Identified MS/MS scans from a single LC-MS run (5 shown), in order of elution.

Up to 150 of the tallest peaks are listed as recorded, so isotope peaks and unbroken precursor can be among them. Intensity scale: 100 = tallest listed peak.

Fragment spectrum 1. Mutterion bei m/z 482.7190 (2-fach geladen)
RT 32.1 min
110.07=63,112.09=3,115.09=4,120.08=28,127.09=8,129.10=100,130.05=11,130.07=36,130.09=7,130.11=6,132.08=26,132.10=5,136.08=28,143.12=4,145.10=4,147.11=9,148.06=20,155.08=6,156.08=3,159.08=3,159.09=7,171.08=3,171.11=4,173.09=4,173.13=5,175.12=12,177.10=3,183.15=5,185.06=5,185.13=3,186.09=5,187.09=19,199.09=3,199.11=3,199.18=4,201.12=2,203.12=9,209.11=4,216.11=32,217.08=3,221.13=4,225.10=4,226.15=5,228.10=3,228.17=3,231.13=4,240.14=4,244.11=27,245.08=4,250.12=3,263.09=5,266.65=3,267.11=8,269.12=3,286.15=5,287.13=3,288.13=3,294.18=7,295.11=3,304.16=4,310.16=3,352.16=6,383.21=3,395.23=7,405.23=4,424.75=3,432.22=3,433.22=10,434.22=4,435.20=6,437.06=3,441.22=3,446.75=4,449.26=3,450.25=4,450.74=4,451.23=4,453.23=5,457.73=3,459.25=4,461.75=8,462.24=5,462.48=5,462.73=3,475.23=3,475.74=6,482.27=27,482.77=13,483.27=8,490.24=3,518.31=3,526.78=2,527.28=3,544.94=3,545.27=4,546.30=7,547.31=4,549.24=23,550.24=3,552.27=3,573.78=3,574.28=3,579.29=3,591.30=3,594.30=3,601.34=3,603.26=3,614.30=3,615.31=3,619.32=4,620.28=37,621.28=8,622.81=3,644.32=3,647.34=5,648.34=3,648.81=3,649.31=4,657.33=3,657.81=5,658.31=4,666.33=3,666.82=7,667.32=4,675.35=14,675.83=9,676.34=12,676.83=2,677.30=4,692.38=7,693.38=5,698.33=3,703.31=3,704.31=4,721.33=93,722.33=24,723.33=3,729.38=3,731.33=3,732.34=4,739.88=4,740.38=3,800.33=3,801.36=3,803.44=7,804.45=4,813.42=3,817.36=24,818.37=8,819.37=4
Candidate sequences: {"GWTANMER": "98%"}
Error: +0.2 ppm; Cleavages seen: 6 of 7
Fragment ions: 112.09: Imm-R-NH3; 159.09: Imm-W; 175.12: y1; 216.11: a2; 244.11: b2; 286.15: y2-H2O; 287.13: y2-NH3; 304.16: y2; 352.16: y6-H2O++; 435.20: y3; 549.24: y4; 620.28: y5; 621.28: y5 13C; 704.31: y6-NH3; 721.33: y6; 722.33: y6 13C

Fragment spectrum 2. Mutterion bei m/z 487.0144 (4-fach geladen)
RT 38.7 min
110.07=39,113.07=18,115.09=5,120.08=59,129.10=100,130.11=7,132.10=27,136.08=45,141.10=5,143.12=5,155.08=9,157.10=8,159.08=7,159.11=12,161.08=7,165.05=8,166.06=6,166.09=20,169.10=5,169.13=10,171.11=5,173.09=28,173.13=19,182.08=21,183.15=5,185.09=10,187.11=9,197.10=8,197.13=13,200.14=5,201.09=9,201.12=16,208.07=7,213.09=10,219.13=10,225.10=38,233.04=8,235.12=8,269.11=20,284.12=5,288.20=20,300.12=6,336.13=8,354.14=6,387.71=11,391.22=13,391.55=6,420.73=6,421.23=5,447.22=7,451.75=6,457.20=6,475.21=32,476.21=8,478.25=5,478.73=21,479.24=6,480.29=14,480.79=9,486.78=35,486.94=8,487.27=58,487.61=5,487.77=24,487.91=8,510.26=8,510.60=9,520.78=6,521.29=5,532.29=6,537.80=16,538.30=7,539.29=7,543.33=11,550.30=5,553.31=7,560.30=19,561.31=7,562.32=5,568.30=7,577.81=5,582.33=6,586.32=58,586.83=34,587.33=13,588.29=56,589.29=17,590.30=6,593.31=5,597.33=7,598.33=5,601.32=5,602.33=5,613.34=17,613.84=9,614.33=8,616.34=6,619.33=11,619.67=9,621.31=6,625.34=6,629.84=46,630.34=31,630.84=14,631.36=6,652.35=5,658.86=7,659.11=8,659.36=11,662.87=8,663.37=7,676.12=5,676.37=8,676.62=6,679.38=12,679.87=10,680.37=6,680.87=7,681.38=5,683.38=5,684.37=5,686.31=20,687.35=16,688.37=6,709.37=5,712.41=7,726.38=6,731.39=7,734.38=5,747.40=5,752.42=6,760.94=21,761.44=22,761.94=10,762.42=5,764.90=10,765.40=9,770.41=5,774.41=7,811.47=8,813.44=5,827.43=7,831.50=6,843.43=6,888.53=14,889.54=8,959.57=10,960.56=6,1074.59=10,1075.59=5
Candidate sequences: {"RNCTIVSPDAGGAKRVTSI": "98%"}
Error: +3.8 ppm; Cleavages seen: 11 of 18; Protein: Ribose-phosphate pyrophosphokinase 1 (PRPS1, P60891); Position in protein: 163-181; Organism: Homo sapiens
Fragment ions: 132.10: y1; 201.12: y2-H2O; 219.13: y2; 284.12: int. PDA; 300.12: int. SPD; 391.22: y12+++; 391.55: y12+++ 13C; 447.22: a4; 457.20: b4-H2O; 475.21: b4; 476.21: b4 13C; 480.29: y10++; 480.79: y10++ 13C; 537.80: y11++; 538.30: y11++ 13C; 560.30: a5; 561.31: a5 13C; 577.81: y12-NH3++; 586.32: y12++; 586.83: y12++ 13C; 587.33: y12++ 13C2; 588.29: b5; 589.29: b5 13C; 590.30: b5 13C2; 629.84: y13++; 630.34: y13++ 13C; 630.84: y13++ 13C2; 659.36: a6; 679.38: y14++; 679.87: y14++ 13C; 680.37: y14++ 13C2; 680.87: y14++ 13C3; 687.35: b6; 813.44: b16++; 831.50: y8; 888.53: y9; 959.57: y10; 960.56: y10 13C; 1074.59: y11; 1075.59: y11 13C

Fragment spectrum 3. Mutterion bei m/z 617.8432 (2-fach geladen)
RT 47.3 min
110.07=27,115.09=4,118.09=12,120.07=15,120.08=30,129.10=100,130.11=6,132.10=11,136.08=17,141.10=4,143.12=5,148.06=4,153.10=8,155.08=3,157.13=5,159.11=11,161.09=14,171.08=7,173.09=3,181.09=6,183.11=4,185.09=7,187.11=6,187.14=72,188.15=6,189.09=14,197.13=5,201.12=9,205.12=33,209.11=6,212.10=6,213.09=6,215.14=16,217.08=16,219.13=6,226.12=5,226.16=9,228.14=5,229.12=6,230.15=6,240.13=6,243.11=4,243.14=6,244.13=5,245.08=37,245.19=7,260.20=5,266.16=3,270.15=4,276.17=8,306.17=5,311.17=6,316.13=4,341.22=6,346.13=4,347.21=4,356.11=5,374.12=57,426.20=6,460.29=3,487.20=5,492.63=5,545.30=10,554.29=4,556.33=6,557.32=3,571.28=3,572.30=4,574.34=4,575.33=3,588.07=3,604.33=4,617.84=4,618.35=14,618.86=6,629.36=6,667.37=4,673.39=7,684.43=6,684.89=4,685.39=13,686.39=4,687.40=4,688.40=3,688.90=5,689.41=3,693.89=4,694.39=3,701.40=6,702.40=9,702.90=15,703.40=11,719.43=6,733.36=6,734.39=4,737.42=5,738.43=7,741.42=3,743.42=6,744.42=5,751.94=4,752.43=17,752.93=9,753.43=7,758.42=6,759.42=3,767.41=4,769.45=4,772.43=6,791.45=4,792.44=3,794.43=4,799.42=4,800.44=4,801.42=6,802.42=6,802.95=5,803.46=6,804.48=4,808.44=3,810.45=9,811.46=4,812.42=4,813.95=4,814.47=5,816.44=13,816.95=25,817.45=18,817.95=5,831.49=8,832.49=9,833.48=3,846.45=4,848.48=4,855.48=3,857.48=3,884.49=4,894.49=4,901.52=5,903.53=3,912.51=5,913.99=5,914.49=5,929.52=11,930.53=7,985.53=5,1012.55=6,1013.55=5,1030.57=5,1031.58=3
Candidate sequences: {"FKAINQGGLTSV": "99%"}
Error: +0.1 ppm; Cleavages seen: 9 of 11; Protein: Proteasome subunit alpha type-6 (PSMA6, P60900); Position in protein: 29-40; Organism: Homo sapiens
Fragment ions: 118.09: y1; 120.08: Imm-F; 187.11: y2-H2O; 205.12: y2; 276.17: b2; 306.17: y3; 347.21: b3; 460.29: b4; 556.33: b5-H2O; 574.34: b5; 617.84: precursor++; 702.40: b6; 816.44: b8; 929.52: b9; 930.53: b9 13C; 1012.55: b10-H2O; 1013.55: b10-H2O 13C; 1030.57: b10

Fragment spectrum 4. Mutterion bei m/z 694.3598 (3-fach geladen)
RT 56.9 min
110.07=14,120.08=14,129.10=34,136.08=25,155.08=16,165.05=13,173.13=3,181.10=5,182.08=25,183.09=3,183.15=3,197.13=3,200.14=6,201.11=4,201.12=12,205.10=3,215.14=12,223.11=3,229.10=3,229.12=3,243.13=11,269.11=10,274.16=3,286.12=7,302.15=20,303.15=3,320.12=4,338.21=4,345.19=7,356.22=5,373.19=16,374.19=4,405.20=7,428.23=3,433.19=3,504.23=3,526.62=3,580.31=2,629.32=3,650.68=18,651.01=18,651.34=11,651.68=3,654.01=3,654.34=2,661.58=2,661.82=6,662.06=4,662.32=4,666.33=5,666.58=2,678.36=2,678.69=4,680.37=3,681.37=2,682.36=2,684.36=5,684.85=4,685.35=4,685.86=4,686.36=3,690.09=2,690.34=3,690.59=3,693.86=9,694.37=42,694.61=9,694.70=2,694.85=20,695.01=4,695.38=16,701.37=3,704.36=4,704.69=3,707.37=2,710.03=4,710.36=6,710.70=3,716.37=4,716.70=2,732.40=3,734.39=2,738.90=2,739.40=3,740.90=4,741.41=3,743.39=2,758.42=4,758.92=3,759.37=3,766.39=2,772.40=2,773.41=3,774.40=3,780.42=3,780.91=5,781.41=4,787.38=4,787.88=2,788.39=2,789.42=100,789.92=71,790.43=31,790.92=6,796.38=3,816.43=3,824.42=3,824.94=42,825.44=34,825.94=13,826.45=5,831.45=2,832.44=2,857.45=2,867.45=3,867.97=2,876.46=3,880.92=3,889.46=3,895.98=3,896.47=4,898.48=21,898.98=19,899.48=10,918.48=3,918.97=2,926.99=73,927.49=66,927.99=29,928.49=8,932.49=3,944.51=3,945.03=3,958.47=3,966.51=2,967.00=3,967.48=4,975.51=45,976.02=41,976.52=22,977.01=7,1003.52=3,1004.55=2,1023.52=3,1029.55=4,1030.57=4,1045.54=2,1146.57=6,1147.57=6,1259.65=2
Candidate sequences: {"MPGFAPLTSRGSQQYRALT": "99%"}
Error: +2.5 ppm; Cleavages seen: 9 of 18
Fragment ions: 120.08: Imm-F; 136.08: Imm-Y; 155.08: int. PG; 201.11: a2; 205.10: int. GF; 215.14: y2-H2O; 229.10: b2; 286.12: b3; 302.15: int. PGF; 303.15: int. PGF 13C; 373.19: int. PGFA; 374.19: int. PGFA 13C; 405.20: a4; 433.19: b4; 504.23: b5; 650.68: y18+++; 651.01: y18+++ 13C; 651.34: y18+++ 13C2; 651.68: y18+++ 13C3; 684.36: y12++; 734.39: y6-NH3; 740.90: y13++; 741.41: y13++ 13C; 780.42: y14-H2O++; 780.91: y14-NH3++; 781.41: y14-NH3++ 13C; 789.42: y14++; 789.92: y14++ 13C; 790.43: y14++ 13C2; 816.43: y15-NH3++; 824.94: y15++; 825.44: y15++ 13C; 825.94: y15++ 13C2; 826.45: y15++ 13C3; 880.92: b16-NH3++; 898.48: y16++; 898.98: y16++ 13C; 899.48: y16++ 13C2; 918.48: y17-NH3++; 926.99: y17++; 927.49: y17++ 13C; 927.99: y17++ 13C2; 928.49: y17++ 13C3; 966.51: y8; 975.51: y18++; 976.02: y18++ 13C; 976.52: y18++ 13C2; 977.01: y18++ 13C3; 1023.52: y9

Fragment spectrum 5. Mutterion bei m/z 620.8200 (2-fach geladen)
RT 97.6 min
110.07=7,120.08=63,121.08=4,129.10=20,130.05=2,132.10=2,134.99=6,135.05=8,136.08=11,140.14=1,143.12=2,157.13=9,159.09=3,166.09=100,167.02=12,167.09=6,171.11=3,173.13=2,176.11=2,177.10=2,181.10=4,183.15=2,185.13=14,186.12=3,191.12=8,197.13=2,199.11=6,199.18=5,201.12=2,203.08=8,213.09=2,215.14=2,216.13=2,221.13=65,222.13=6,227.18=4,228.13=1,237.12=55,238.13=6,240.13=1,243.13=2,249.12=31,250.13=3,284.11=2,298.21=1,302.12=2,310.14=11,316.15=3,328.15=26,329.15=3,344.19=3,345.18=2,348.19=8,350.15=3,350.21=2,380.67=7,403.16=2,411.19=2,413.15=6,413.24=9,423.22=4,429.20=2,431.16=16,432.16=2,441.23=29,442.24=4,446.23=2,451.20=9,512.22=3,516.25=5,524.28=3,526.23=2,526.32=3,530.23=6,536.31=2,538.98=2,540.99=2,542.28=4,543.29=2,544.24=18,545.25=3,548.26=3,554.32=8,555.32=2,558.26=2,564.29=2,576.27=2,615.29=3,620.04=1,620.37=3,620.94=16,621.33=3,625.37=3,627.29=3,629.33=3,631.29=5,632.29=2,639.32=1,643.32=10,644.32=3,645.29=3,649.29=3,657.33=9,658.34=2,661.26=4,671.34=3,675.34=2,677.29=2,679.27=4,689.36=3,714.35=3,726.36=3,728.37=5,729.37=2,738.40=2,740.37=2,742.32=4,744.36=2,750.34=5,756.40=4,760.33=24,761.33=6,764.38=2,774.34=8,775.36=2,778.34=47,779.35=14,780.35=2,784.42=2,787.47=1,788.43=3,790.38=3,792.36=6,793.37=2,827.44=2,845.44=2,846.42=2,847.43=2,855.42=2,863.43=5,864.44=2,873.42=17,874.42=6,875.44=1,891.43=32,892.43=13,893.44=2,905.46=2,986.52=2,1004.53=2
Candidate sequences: {"TFVCPTEIIAF": "99%"}
Error: +3.6 ppm; Cleavages seen: 7 of 10
Fragment ions: 120.08: Imm-F; 121.08: Imm-F 13C; 157.13: int. IA-CO; 166.09: y1; 167.09: y1 13C; 171.11: int. PT-CO; 181.10: int. PT-H2O; 185.13: int. IA; 199.11: int. PT; 199.18: int. II-CO; 203.08: int. VC; 215.14: int. EI-CO; 221.13: a2; 222.13: a2 13C; 227.18: int. II; 237.12: y2; 238.13: y2 13C; 243.13: int. EI; 249.12: b2; 250.13: b2 13C; 284.11: int. CPT-H2O; 298.21: int. IIA; 302.12: int. CPT; 310.14: int. PTE-H2O; 328.15: int. PTE; 329.15: int. PTE 13C; 348.19: b3; 350.15: int. FVC; 350.21: y3; 431.16: int. CPTE; 432.16: int. CPTE 13C; 441.23: int. PTEI; 442.24: int. PTEI 13C; 451.20: b4; 554.32: int. PTEII; 555.32: int. PTEII 13C; 631.29: b6-H2O; 632.29: b6-H2O 13C; 760.33: b7-H2O; 761.33: b7-H2O 13C; 778.34: b7; 779.35: b7 13C; 780.35: b7 13C2; 863.43: a8; 873.42: b8-H2O; 874.42: b8-H2O 13C; 875.44: y8-H2O; 891.43: b8; 892.43: b8 13C; 893.44: b8 13C2

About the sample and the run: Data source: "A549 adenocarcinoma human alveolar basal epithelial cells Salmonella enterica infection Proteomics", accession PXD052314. The study covers Escherichia coli and Homo sapiens. Sample conditions: strain: A549; material: cells. Prep note: protease digestion skipped. For these measurements the instrument was Orbitrap Exploris 480 and fragmentation was done by HCD.